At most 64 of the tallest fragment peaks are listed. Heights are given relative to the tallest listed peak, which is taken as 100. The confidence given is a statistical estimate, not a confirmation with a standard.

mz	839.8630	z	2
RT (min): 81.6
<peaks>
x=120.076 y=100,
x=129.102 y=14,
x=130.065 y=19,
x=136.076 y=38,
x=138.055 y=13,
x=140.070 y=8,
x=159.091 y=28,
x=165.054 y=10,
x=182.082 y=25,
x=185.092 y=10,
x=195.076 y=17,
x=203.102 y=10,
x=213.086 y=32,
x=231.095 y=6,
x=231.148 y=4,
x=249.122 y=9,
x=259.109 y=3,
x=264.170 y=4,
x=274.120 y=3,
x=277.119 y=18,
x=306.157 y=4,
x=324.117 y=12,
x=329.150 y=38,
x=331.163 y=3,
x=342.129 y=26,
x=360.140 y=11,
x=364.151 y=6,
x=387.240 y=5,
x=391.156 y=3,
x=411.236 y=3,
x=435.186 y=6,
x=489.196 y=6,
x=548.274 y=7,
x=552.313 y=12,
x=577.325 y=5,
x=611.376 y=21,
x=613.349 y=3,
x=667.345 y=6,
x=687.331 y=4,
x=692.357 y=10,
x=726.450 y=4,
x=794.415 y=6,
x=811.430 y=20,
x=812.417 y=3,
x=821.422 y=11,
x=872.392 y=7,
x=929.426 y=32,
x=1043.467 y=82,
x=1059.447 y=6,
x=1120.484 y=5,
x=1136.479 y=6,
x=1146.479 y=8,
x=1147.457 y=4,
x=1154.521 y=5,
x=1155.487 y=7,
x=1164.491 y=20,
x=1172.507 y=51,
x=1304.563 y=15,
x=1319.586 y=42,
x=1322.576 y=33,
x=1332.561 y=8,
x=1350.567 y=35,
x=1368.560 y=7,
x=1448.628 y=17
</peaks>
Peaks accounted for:
136.076	immonium Y
159.091	immonium W
182.082	y1
203.102	a2
213.086	b2-H2O
231.095	b2
249.122	internal EF-CO
259.109	internal EF-H2O
274.120	internal SW
277.119	internal EF
329.150	y2
342.129	b3-H2O
360.140	b3
489.196	b4-H2O
872.392	y6
929.426	y7
1043.467	y8
1059.447	b9-H2O
1146.479	b10-H2O
1147.457	b10-NH3
1154.521	y9-H2O
1155.487	y9-NH3
1164.491	b10
1172.507	y9
1319.586	y10
1322.576	a11
1332.561	b11-H2O
1350.567	b11
1448.628	y11
Likeliest peptide: ETEFENGNRSWFY - 0.99
Elemental formula: C76H99N19O25; Calculated mass: 1677.7059 Da; Mass error: +3.3 ppm; Explained intensity: 61%; Bonds covered: 9 of 12; Source protein: Cytosolic carboxypeptidase-like protein 5 (AGBL5, Q8NDL9); Protein positions: 64-76; Species: Homo sapiens

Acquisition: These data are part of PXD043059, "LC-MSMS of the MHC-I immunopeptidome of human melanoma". The sample was taken from Homo sapiens. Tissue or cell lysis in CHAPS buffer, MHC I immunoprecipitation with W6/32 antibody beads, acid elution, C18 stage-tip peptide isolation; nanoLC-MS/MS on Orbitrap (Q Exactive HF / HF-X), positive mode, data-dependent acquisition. Note that the peptides were measured with no protease digestion.